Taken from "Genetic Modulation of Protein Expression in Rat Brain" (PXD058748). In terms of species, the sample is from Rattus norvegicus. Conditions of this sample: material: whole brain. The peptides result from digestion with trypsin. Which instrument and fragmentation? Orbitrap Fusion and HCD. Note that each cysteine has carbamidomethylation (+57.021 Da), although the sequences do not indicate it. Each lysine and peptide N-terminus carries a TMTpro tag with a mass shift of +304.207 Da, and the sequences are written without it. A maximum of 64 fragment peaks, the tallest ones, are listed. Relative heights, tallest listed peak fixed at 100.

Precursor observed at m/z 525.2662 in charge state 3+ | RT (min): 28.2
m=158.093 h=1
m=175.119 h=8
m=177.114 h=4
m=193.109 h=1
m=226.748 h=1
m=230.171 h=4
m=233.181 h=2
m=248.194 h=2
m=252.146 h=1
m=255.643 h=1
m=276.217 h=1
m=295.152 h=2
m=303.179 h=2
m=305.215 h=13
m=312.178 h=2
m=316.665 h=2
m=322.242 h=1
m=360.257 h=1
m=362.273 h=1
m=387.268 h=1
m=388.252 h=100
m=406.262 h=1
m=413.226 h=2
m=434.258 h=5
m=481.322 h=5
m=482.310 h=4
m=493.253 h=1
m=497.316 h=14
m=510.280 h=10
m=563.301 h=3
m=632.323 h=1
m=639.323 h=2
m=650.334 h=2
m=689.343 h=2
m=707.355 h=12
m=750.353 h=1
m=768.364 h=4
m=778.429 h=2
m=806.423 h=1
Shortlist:
#1 EESGVEEPTHR (prob. 99%)
Molecular formula: C59[13C]7H105N17[15N]2O25
Precursor error: +4.0 ppm
Explained intensity: 34%
Bonds covered: 10 of 10
From protein: Phosphatidylinositol-3,5-bisphosphate 3-phosphatase MTMR3 (Mtmr3, Q5PQT2)
Taxon: Rattus norvegicus
Precursor neutral mass: 1572.777 Da
Residues whose order the peaks leave open: none
Fragment ions:
m=158.093 h=1 "y1-NH3"
m=175.119 h=8 "y1"
m=177.114 h=4 "n/a"
m=193.109 h=1 "n/a"
m=226.748 h=1 "n/a"
m=230.171 h=4 "n/a"
m=233.181 h=2 "n/a"
m=248.194 h=2 "n/a"
m=252.146 h=1 "n/a"
m=255.643 h=1 "y4++"
m=276.217 h=1 "n/a"
m=295.152 h=2 "y2-NH3"
m=303.179 h=2 "n/a"
m=305.215 h=13 "intact tag"
m=312.178 h=2 "y2"
m=316.665 h=2 "n/a"
m=322.242 h=1 "n/a"
m=360.257 h=1 "n/a"
m=362.273 h=1 "n/a"
m=387.268 h=1 "n/a"
m=388.252 h=100 "n/a"
m=406.262 h=1 "a1"
m=413.226 h=2 "y3"
m=434.258 h=5 "b1"
m=481.322 h=5 "n/a"
m=482.310 h=4 "n/a"
m=493.253 h=1 "y4-NH3"
m=497.316 h=14 "n/a"
m=510.280 h=10 "y4"
m=563.301 h=3 "b2"
m=632.323 h=1 "b3-H2O"
m=639.323 h=2 "y5"
m=650.334 h=2 "b3"
m=689.343 h=2 "b4-H2O"
m=707.355 h=12 "b4"
m=750.353 h=1 "y6-H2O"
m=768.364 h=4 "y6"
m=778.429 h=2 "a5"
m=806.423 h=1 "b5"